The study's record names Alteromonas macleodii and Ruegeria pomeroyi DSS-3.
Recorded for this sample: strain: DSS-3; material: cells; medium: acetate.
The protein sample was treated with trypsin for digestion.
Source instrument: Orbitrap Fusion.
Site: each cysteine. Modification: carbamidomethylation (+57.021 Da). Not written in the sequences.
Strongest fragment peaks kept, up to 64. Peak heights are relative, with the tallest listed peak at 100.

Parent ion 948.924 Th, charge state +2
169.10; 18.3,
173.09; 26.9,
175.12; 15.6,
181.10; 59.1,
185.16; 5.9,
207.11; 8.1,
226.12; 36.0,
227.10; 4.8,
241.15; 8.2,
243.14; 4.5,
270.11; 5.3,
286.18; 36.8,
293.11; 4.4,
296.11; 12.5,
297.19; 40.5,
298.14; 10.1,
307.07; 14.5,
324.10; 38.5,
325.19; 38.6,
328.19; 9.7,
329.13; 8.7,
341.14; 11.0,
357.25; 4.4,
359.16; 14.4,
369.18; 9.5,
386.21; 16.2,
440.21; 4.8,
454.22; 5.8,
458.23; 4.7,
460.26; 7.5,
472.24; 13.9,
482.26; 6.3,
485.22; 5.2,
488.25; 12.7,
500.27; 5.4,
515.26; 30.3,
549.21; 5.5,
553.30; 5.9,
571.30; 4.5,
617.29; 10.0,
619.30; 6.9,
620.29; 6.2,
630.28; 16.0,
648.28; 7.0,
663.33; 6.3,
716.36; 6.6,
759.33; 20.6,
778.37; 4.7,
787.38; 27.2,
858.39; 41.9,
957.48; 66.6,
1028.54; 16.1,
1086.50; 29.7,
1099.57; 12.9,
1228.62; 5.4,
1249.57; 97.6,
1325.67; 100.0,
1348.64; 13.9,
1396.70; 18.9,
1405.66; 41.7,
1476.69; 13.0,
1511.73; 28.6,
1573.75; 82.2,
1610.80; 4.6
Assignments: 175.12: y1, 386.21: y4, 515.26: y5, 630.28: y6, 759.33: y7, 858.39: y8, 1086.50: y10, 1249.57: y11, 1348.64: y12, 1405.66: y13, 1476.69: y14, 1573.75: y15, 787.38: y15²⁺, 324.10: b2, 549.21: b5, 648.28: b6, 778.37: y15-H2O²⁺, 296.11: a2, 620.29: a6, 169.10: PA internal, 226.12: PAG internal, 293.11: YE internal, 325.19: PAGV internal, 328.19: EVV internal, 329.13: CPA internal, 341.14: EGGP internal, 488.25: PAGVY internal, 617.29: PAGVYE internal
Top candidate: YCPAGVYEVVEDEGGPR
Certainty: near certain, 99%
Monoisotopic mass: 1895.8360 Da
Intensity explained: 53%
Order not shown by the fragments: Y1-C2, E8-V9, G14-P16
Likely also present: TALVDAPEAAPIQSELDR/2 at m/z 948.49, with 173.09: b2, 286.18: b3, 500.27: b5, 571.30: b6, 619.30: y5, 1028.54: y9, 1099.57: y10, 1228.62: y11, 1325.67: y12, 1396.70: y13, 1511.73: y14, 1610.80: y15